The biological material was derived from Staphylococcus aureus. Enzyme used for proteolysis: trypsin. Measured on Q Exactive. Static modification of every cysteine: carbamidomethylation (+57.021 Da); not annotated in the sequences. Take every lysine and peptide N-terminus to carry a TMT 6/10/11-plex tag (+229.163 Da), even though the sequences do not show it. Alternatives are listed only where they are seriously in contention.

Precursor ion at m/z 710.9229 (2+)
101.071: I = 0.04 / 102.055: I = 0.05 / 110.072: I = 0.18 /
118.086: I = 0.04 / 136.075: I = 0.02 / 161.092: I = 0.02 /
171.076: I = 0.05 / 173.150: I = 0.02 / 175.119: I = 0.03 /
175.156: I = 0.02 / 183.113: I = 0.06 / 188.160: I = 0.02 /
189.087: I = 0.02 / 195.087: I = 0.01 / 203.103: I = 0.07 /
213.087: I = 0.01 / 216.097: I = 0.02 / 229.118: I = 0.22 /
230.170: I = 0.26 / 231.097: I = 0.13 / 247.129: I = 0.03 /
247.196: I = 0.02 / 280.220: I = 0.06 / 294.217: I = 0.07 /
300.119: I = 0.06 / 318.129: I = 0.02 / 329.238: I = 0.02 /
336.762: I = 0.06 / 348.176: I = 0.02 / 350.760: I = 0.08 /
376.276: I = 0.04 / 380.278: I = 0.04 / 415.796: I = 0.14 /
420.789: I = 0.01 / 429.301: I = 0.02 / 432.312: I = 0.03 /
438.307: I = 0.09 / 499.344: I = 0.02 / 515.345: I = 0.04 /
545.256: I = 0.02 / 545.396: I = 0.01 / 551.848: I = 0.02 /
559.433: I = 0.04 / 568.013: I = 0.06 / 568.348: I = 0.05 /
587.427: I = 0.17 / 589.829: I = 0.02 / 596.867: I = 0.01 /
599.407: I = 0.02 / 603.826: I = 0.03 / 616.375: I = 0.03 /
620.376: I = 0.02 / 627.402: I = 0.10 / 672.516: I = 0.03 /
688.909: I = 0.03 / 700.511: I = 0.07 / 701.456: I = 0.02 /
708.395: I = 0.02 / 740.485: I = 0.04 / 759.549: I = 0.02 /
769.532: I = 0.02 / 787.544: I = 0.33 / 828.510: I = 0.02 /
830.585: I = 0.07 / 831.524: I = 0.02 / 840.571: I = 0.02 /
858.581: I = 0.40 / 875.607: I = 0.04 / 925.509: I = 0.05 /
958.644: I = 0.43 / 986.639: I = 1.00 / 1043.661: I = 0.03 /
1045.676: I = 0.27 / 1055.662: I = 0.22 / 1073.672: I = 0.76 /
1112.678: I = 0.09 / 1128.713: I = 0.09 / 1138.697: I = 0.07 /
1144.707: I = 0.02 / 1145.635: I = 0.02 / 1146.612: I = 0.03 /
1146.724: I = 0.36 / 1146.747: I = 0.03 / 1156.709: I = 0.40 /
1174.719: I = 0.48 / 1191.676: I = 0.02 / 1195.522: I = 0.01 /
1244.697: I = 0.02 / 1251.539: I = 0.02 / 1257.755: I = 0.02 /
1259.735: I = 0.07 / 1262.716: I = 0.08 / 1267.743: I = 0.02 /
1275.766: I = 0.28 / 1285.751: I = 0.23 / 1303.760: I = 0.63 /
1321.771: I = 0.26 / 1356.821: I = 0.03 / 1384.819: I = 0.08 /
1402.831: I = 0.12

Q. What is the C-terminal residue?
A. Valine [V].

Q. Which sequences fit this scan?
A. KLSAQSTEV
Confidence in the match: secure

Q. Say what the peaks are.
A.
101.07,Q immonium
102.06,E immonium
118.09,y1
161.09,internal ST-CO
171.08,internal ST-H2O
189.09,internal ST
203.10,internal TE-CO
213.09,internal TE-H2O
216.10,internal QS
229.12,y2-H2O
230.17,tag ion
231.10,internal TE
247.13,y2
300.12,internal STE-H2O
318.13,internal STE
348.18,y3
420.79,b4-H2O²⁺
545.26,y5-H2O
559.43,a1
587.43,b1
672.52,a2
700.51,b2
759.55,a3
769.53,b3-H2O
787.54,b3
830.59,a4
840.57,b4-H2O
858.58,b4
958.64,a5
986.64,b5
1045.68,a6
1055.66,b6-H2O
1073.67,b6
1146.72,a7
1156.71,b7-H2O
1174.72,b7
1275.77,a8
1285.75,b8-H2O
1303.76,b8